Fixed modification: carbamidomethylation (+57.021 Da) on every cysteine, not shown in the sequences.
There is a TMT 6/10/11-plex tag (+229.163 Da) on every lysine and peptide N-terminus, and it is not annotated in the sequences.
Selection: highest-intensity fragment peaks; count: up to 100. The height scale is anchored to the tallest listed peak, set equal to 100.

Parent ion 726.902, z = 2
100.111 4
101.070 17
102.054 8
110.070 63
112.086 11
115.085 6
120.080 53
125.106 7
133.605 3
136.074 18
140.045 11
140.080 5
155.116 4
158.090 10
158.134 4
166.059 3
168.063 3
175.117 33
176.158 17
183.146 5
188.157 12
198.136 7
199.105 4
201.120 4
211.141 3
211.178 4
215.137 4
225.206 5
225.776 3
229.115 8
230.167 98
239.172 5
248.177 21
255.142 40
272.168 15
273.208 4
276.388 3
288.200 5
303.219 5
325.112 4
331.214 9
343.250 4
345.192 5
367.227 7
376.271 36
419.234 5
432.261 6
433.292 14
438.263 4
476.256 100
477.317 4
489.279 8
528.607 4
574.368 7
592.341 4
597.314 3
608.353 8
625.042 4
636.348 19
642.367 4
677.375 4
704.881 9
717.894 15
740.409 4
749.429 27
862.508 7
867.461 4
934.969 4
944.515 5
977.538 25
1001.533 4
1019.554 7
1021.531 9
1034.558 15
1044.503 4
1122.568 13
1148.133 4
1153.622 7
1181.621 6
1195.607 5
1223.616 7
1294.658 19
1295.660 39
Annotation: 175.117 is y1, 272.168 is y2, 419.234 is y3, 476.256 is y4, 1021.531 is y9, 1122.568 is y10, 331.214 is b1, 432.261 is b2, 489.279 is b3, 636.348 is b4, 749.429 is b5, 862.508 is b6, 977.538 is b7, 1034.558 is b8, 1181.621 is b9, 158.090 is y1-17, 255.142 is y2-17, 303.219 is a1, 608.353 is a4, 1153.622 is a9, 717.894 is precursor-18^2, 112.086 is imm R-17, 120.080 is imm F, 230.167 is cleaved tag
Sequences that fit:
* TTGFLIDGFPR - 99%
Mods: only the fixed ones; Explained intensity: 52%; Protein's organism: Nematostella vectensis; Observed mass: 1451.789 Da; Termini: one end was not made by the enzyme; Order not shown by the fragments: none

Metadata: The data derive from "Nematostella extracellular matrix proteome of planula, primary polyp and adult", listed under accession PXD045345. Organism(s): Nematostella vectensis. The digestion used trypsin. The instrument in this experiment was Q Exactive.